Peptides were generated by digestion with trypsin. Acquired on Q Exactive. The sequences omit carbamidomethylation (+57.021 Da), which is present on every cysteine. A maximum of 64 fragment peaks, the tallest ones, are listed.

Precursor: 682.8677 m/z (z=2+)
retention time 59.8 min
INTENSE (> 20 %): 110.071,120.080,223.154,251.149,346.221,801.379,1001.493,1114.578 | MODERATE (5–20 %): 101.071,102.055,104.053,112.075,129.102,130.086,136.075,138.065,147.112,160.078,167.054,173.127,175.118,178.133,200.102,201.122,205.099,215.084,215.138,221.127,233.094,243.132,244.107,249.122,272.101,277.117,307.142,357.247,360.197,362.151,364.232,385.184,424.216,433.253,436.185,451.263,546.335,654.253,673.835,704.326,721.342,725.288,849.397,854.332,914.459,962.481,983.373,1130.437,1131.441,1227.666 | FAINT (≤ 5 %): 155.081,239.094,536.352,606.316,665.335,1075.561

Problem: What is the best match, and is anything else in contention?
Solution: HILSLPGGTEANR
P(correct): 0.99
Also possible: -

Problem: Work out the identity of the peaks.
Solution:
102.055,imm E
110.071,imm H
155.081,internal-PG
173.127,internal-LS-CO
175.118,y1
201.122,internal-LS
223.154,a2
251.149,b2
346.221,b3-H2O
360.197,y3
364.232,b3
433.253,b4-H2O
451.263,b4
546.335,b5-H2O
704.326,y7
801.379,y8
914.459,y9
1001.493,y10
1114.578,y11
1227.666,y12
Further peaks fit a co-eluting peptide: MTFEEASMECK (2+, m/z 681.77): y1 147.112, b2 233.094, y2 307.142, y3 436.185, y5 654.253, y6 725.288, y7 854.332, y8 983.373, y9 1130.437